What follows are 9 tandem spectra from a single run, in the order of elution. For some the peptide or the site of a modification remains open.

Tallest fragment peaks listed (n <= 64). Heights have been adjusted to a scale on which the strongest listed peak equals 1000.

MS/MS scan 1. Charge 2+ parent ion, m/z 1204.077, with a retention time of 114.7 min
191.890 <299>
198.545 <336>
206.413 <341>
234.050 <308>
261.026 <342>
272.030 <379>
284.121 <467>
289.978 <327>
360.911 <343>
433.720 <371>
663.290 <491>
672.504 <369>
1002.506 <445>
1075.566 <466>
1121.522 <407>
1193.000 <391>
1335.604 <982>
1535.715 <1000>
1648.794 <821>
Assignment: VSIEDDVISISAERTQEEEEK as its M+1 isotope
Confidence in the match: 60%
Alternatives: something unlisted (confidence 40%)
Interpreted peaks: [(663.290, "y5"), (1121.522, "b20-H2O++"), (1335.604, "y11"), (1535.715, "y13"), (1648.794, "y14")]

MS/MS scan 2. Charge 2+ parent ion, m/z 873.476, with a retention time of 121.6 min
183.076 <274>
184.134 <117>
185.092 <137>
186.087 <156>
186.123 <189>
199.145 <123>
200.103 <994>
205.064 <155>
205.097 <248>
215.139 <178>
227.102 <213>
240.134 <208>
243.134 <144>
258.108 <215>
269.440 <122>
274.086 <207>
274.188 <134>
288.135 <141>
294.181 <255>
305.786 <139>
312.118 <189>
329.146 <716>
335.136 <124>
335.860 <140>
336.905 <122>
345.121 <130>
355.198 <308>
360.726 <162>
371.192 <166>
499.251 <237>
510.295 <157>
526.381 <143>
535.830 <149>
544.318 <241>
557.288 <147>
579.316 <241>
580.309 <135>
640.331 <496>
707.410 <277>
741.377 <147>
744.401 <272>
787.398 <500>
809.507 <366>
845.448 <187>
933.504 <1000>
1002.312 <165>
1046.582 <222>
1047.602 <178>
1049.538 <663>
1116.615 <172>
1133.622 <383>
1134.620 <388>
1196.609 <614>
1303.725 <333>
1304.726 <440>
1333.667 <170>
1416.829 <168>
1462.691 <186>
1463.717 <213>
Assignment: AQELGISLPEKGEVFK as its M+1 isotope
Confidence in the match: 99%
Interpreted peaks: [(183.076, "b2-NH3"), (200.103, "b2"), (294.181, "y2"), (312.118, "b3-NH3"), (329.146, "b3"), (355.198, "internal PEK"), (371.192, "internal QEL"), (499.251, "b5"), (579.316, "y5"), (640.331, "internal PEKGEV"), (707.410, "y6"), (933.504, "y8"), (1046.582, "y9"), (1133.622, "y10"), (1134.620, "y10 isotope"), (1303.725, "y12"), (1304.726, "y12 isotope")]

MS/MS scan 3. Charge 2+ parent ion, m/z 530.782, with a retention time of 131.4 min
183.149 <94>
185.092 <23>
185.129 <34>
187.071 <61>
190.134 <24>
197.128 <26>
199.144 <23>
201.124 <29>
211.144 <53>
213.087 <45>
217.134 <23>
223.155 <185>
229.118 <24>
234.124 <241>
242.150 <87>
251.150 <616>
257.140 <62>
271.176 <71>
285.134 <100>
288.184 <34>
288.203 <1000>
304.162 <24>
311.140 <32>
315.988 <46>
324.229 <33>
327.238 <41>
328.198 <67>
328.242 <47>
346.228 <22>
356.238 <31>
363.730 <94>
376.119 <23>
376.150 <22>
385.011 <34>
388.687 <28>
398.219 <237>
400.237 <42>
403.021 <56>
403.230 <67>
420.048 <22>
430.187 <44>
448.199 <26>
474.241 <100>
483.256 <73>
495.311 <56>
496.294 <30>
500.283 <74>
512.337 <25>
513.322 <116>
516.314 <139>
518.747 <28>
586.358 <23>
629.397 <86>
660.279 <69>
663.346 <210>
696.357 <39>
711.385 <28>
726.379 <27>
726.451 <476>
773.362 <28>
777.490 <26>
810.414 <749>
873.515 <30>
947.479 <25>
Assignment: LHFYPDIR
Confidence in the match: 99%
Interpreted peaks: [(185.092, "internal PD-CO"), (201.124, "internal DI-CO"), (213.087, "internal PD"), (223.155, "a2"), (229.118, "internal DI"), (251.150, "b2"), (257.140, "internal HF-CO"), (271.176, "y2-NH3"), (285.134, "internal HF"), (288.203, "y2"), (311.140, "internal FY"), (376.150, "internal YPD"), (398.219, "b3"), (403.230, "y3"), (448.199, "internal HFY"), (474.241, "y7++"), (483.256, "y4-NH3"), (500.283, "y4"), (663.346, "y5"), (773.362, "b6"), (810.414, "y6"), (947.479, "y7")]

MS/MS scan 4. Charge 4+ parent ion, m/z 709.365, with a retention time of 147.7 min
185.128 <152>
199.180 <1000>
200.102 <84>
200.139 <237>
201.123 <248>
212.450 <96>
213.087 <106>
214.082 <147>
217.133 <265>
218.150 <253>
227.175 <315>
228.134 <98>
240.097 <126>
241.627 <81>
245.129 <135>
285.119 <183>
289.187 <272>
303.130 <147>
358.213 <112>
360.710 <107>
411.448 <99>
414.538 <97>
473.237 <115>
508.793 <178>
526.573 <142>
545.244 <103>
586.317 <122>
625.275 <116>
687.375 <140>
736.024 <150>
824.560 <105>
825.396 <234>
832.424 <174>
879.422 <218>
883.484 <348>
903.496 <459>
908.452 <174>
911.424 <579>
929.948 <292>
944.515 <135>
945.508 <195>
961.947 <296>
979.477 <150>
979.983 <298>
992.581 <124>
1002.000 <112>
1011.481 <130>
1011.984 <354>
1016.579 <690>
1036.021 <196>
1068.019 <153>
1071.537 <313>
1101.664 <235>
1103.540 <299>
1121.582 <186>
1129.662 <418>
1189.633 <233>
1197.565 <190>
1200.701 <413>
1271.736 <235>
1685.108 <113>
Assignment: LISGSAVALVTPFHQDGSIDFEAM[+15.9949]RR as its M+1 isotope
Confidence in the match: 90%
Interpreted peaks: [(199.180, "a2"), (227.175, "b2"), (303.130, "internal SGSA"), (526.573, "y13+++"), (625.275, "internal PFHQD"), (736.024, "y19+++"), (825.396, "y6"), (879.422, "y15-CH4SO++"), (911.424, "y15++"), (929.948, "y16-CH4SO++"), (961.947, "y16++"), (979.477, "y17-CH4SO++"), (979.983, "y17-CH4SO++ isotope"), (1011.481, "y17++"), (1011.984, "y17++ isotope"), (1036.021, "y18-CH4SO++"), (1068.019, "y18++"), (1071.537, "y19-CH4SO++"), (1103.540, "y19++"), (1197.565, "y10")]

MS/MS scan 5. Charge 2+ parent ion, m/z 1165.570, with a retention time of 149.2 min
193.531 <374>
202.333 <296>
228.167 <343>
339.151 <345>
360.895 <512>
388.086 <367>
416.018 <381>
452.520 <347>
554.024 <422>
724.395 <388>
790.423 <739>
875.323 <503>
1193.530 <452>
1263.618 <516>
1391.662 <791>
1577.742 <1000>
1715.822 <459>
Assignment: AIETSLHWQETGWPVTFGNR as its M+1 isotope
Confidence in the match: 60%
Alternatives: something unlisted (confidence 40%)
Interpreted peaks: [(790.423, "y7"), (1263.618, "y11"), (1391.662, "y12"), (1577.742, "y13")]

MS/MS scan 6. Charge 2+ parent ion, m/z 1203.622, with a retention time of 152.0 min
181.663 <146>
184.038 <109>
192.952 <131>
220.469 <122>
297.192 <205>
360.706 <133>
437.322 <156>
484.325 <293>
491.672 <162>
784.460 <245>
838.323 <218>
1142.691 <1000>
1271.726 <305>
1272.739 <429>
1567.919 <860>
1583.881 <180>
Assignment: SFSDNTADPAKEPSFILTPLVR as its M+1 isotope
Confidence in the match: 60%
Alternatives: something unlisted (confidence 40%)
Interpreted peaks: [(297.192, "internal PAK"), (484.325, "y4"), (784.460, "y14++"), (838.323, "b8"), (1142.691, "y10"), (1271.726, "y11"), (1272.739, "y11 isotope"), (1567.919, "y14")]

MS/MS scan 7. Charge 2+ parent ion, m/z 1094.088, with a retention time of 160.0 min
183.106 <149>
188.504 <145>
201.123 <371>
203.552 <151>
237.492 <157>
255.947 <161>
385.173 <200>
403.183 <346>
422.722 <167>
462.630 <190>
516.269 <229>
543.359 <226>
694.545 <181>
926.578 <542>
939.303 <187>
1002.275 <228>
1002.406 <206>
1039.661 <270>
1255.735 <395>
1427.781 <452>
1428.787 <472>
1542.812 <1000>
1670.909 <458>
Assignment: SLSDLKDGDSEIAAQILLAAR as its M+1 isotope
Confidence in the match: 90%
Interpreted peaks: [(201.123, "b2"), (385.173, "b4-H2O"), (403.183, "b4"), (516.269, "b5"), (543.359, "y5"), (926.578, "y9"), (1039.661, "y10"), (1255.735, "y12"), (1427.781, "y14"), (1428.787, "y14 isotope"), (1542.812, "y15"), (1670.909, "y16")]

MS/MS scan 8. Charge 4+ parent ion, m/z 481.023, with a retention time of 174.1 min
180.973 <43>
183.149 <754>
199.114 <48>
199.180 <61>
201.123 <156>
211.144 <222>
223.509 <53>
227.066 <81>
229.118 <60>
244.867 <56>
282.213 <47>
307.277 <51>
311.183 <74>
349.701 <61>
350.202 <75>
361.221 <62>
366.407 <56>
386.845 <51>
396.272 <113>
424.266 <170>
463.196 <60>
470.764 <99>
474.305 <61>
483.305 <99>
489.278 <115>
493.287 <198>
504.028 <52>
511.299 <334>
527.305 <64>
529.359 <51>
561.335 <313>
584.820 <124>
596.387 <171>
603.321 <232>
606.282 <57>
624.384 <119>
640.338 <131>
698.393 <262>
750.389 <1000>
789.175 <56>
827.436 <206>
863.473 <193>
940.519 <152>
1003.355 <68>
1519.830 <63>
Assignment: RPGISLQDILEHSLSVR as its M+1 isotope
Confidence in the match: 99%
Interpreted peaks: [(201.123, "internal IS"), (229.118, "internal DI"), (311.183, "b3"), (349.701, "y6++"), (350.202, "y6++ isotope"), (361.221, "y3"), (396.272, "a4"), (424.266, "b4"), (470.764, "y8++"), (474.305, "y4"), (483.305, "a5"), (493.287, "b5-H2O"), (511.299, "b5"), (527.305, "y9++"), (561.335, "y5"), (584.820, "y10++"), (596.387, "a6"), (624.384, "b6"), (640.338, "y11-NH3++"), (698.393, "y6"), (827.436, "y7"), (940.519, "y8")]

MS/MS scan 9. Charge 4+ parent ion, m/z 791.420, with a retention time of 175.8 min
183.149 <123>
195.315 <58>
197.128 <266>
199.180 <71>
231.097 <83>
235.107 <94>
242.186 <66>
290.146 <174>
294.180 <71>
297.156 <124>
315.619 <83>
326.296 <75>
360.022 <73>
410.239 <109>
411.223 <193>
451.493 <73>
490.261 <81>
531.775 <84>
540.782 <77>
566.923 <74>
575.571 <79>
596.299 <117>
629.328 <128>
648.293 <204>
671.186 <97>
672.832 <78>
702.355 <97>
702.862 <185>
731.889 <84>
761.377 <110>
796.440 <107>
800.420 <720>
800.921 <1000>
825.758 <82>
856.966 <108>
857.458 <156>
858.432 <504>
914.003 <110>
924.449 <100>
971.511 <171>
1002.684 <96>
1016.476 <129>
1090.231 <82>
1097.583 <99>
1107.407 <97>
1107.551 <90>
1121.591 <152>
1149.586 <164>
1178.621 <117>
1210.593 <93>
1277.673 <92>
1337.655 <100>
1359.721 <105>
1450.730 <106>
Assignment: GAPAIKPEDVETELIPVPVVDLPLGATEDR and a sodium ion in place of a proton (+21.982 Da), position not fixed by the fragments
Confidence in the match: 40%
Alternatives: something unlisted (confidence 60%)
Interpreted peaks: [(290.146, "y2"), (294.180, "internal PVP"), (297.156, "b4"), (410.239, "b5"), (596.299, "b12-NH3++"), (629.328, "internal PVPVVD[+21.9819]"), (648.293, "y6"), (702.355, "y13++"), (761.377, "y7"), (800.420, "y15++"), (800.921, "y15++ isotope"), (856.966, "y16++"), (858.432, "y8"), (971.511, "y9"), (1107.551, "b11"), (1277.673, "b25-H2O++"), (1337.655, "b13"), (1450.730, "b14")]

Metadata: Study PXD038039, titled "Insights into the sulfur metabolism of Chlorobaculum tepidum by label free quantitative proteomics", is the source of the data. Organism: Chlorobaculum tepidum TLS. The sample: material: whole cell lysate; time: 40 hours post incubation. Proteins were cut into peptides with trypsin. Tandem mass spectra were obtained by HCD.